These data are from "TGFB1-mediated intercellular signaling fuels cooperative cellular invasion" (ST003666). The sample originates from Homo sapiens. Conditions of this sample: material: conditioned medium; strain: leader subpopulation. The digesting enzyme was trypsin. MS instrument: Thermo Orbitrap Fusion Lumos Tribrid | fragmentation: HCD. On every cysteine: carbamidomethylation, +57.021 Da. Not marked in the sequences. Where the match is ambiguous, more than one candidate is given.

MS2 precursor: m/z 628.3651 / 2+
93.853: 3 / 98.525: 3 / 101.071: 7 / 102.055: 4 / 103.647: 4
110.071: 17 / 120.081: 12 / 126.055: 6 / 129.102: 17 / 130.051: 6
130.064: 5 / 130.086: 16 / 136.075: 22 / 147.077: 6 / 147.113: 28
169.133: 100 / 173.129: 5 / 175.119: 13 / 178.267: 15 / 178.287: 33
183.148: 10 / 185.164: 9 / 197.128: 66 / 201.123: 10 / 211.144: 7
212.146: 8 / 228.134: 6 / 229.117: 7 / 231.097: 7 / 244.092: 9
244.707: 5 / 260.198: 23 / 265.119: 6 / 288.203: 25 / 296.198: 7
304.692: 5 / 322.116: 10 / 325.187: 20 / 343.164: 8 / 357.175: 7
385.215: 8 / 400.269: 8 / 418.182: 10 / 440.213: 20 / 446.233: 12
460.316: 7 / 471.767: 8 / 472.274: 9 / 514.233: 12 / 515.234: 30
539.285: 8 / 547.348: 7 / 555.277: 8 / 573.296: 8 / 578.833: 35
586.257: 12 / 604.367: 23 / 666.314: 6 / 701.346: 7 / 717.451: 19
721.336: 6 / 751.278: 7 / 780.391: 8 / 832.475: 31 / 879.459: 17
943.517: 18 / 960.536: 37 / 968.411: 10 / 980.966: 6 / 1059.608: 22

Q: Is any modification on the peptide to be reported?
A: No, there is none to report.

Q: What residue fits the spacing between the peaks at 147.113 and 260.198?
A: The spacing comes out at 113.085. That corresponds to leucine or isoleucine (L/I), residue mass 113.084.

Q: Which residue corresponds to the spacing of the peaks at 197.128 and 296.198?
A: The gap comes to 99.070. The residue that fits is valine (V), residue mass 99.068.

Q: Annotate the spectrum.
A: 169.13 (a2) | 197.13 (b2) | 960.54 (y9) | 578.83 (y11^2+) | 832.48 (y8) | 147.11 (y1) | 260.20 (y2) | 604.37 (y6) | 1059.61 (y10) | 440.21 (internal PVQD) | 325.19 (internal PVQ) | 717.45 (y7) | 943.52 (y9-NH3) | 879.46 (b9-H2O) | 129.10 (y1-H2O) | 130.09 (y1-NH3) | 201.12 (internal TV) | 244.09 (internal QD) | 343.16 (internal VQD) | 539.29 (b5) | 471.77 (y9-H2O^2+) | 547.35 (y5) | 229.12 (internal DL) | 460.32 (y4) | 296.20 (b3) | 101.07 (Q immonium) | 357.18 (internal QDL) | 228.13 (internal VQ) | 173.13 (internal TV-CO)

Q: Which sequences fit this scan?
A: VPVQDLGSTVIK (confidence 99%)

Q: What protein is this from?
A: Acetyl-CoA acetyltransferase, cytosolic (ACAT2, Q9BWD1), residues 28 to 39.

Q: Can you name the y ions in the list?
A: y1, y2, y4, y5, y6, y7, y8, y9, y10 and y11.